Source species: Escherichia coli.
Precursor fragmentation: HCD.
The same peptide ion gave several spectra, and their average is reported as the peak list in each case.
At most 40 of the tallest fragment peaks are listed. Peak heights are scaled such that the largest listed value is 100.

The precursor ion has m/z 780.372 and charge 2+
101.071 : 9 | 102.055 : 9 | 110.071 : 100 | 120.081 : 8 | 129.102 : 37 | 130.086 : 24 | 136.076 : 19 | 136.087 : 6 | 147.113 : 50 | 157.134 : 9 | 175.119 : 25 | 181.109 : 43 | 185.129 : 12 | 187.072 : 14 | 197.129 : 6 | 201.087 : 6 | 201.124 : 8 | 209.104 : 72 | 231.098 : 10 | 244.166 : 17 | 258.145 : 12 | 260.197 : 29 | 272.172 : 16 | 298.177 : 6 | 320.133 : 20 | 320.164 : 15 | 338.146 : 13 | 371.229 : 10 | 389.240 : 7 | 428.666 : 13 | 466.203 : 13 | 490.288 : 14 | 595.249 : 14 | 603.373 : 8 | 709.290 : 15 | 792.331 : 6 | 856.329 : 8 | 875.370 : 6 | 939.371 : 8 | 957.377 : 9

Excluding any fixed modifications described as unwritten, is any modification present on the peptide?
Yes, modified as follows: oxidation on M7.

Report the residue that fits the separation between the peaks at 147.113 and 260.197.
The gap equals 113.084 and corresponds to leucine or isoleucine (L/I), which has a residue mass of 113.084.

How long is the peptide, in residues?
It has 13 residues.

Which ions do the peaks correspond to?
147.113 y1 +K, 260.197 y2 +L, 389.240 y3 +E, 490.288 y4 +T, 603.373 y5 +L, 209.104 b2 +HA, 338.146 b3 +E, 466.203 b4 +Q, 595.249 b5 +E, 709.290 b6 +N, 856.329 b7 +M[Oxidation], 428.666 b7 2+, 957.377 b8 +T, 129.102 y1-H2O, 130.086 y1-NH3, 371.229 y3-H2O, 320.133 b3-H2O, 792.331 b7-CH4SO, 939.371 b8-H2O, 181.109 a2, 201.087 internal-AE, 231.098 internal-TE, 101.071 Q immonium, 102.055 E immonium, 110.071 H immonium

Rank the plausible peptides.
HAEQENM[Oxidation]TLTELK, almost certain

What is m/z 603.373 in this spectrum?
The m/z 603.373 peak is y5, meaning the last 5 residues (LTELK), charge 1+.